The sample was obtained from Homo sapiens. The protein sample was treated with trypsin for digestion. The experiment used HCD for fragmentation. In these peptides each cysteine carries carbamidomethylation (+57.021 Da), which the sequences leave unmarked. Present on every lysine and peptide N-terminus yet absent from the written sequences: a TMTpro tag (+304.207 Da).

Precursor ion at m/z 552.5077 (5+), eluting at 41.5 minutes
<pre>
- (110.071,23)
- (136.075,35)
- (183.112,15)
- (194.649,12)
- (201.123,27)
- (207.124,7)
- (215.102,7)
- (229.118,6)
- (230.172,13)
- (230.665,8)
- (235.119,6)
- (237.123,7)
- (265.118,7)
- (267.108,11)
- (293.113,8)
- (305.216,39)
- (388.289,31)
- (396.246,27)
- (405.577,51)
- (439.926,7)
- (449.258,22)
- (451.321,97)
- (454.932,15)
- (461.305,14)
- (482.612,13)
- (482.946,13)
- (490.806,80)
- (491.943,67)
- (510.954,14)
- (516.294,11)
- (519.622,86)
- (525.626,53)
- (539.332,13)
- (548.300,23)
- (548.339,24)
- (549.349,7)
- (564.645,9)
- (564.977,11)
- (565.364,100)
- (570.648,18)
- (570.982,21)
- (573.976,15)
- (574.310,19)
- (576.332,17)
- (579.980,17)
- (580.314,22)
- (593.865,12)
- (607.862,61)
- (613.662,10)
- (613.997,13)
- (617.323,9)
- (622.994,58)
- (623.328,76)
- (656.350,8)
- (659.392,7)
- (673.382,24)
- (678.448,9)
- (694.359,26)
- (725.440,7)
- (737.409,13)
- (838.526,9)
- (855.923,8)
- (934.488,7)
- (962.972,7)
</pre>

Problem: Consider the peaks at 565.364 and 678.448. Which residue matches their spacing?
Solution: The gap equals 113.084 and corresponds to leucine or isoleucine (L/I), which has a residue mass of 113.084.

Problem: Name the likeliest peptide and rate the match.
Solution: AGDKPHMQTYEVDLNK, probability 0.99

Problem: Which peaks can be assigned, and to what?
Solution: H immonium 110.07, Y immonium 136.08, int EV-CO 201.12, int PH-CO 207.12, int VD 215.10, int EV 229.12, int PH 235.12, int TY-CO 237.12, int TY 265.12, int YE 293.11, cleaved tag 305.22, b6+++ 405.58, b7+++ 449.26, y1+ 451.32, b4++ 490.81, b8+++ 491.94, b9+++ 525.63, b5++ 539.33, b3+ 548.30, y2-NH3+ 548.34, y2+ 565.36, b10+++ 579.98, b10+++ 13C 580.31, b6++ 607.86, b11+++ 622.99, b11+++ 13C 623.33, b7++ 673.38, y3+ 678.45, b13+++ 694.36, b8++ 737.41

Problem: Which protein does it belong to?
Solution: Succinate dehydrogenase [ubiquinone] iron-sulfur subunit, mitochondrial (SDHB, P21912), residues 52 to 67.

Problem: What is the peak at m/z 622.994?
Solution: Peak m/z 622.994 -> b11+++: the first 11 residues (AGDKPHMQTYE), charge 3+.

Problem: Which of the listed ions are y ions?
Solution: y1, y2 and y3.

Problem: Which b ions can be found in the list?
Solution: b3, b4, b5, b6, b7, b8, b9, b10, b11 and b13.